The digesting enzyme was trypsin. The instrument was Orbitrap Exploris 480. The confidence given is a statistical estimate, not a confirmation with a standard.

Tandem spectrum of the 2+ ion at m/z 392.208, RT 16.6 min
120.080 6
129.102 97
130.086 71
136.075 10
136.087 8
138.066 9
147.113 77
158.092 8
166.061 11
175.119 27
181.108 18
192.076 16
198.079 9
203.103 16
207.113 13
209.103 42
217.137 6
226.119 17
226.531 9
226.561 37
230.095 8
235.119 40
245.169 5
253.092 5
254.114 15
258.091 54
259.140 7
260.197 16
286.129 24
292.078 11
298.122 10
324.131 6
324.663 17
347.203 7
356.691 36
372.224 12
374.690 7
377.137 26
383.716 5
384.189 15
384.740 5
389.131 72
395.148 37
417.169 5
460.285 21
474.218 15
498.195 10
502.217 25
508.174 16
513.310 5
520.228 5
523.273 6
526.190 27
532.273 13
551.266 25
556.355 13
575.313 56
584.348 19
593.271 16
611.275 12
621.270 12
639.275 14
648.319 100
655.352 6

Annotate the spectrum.
y1-17 at 158.092 | y1 at 175.119 | a2 at 181.108 | b2 at 209.103 | y2-17 at 259.140 | b3 at 324.131 | y3 at 347.203 | y6^2 at 356.691 | y4 at 460.285 | y5 at 575.313

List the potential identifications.
AHDIATR (confidence 99%)

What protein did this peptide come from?
Ribonuclease Y (rny, H9UDW2), residues 485 to 491.

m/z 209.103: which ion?
The signal at m/z 209.103 is annotated b2: the first 2 residues (AH), charge 1+.

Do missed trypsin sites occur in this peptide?
It has none.

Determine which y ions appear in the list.
y1, y3, y4, y5 and y6.